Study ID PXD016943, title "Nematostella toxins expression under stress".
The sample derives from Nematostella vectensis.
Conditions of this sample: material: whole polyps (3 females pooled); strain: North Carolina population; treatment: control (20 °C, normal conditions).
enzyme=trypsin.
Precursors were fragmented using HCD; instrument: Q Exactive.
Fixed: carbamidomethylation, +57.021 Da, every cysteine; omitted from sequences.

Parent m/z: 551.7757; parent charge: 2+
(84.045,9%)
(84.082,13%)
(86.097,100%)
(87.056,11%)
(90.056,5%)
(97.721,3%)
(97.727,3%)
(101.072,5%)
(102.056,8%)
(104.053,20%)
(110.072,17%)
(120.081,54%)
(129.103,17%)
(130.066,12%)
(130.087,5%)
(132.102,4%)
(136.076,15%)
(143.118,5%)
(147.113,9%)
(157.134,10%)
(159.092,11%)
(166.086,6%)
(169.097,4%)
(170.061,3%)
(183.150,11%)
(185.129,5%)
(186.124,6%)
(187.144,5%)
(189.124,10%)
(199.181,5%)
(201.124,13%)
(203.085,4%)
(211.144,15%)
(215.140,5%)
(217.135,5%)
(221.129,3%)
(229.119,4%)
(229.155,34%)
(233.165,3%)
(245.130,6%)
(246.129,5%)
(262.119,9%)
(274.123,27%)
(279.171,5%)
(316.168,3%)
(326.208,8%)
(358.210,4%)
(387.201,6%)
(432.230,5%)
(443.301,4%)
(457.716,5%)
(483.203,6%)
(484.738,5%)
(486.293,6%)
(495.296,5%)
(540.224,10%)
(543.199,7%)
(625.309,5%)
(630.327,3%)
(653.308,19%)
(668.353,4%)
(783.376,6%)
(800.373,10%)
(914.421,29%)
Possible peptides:
* MDVHGIFNVA - almost certain, 99%
Modifications: none
Bonds covered: 6 of 9
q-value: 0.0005
Taxon: Nematostella vectensis
Observed mass: 1101.537 Da
Cleavage: one end was not made by the enzyme
Order not shown by the fragments: M1-H4
Matched peaks: imm. L/I at 86.097, imm. N at 87.056, y1 at 90.056, imm. M at 104.053, imm. H at 110.072, imm. F at 120.081, y2 at 189.124, FN internal at 262.119, b8++ at 457.716, b4 at 483.203, b5 at 540.224, a6 at 625.309, b6 at 653.308, b7 at 800.373, b8 at 914.421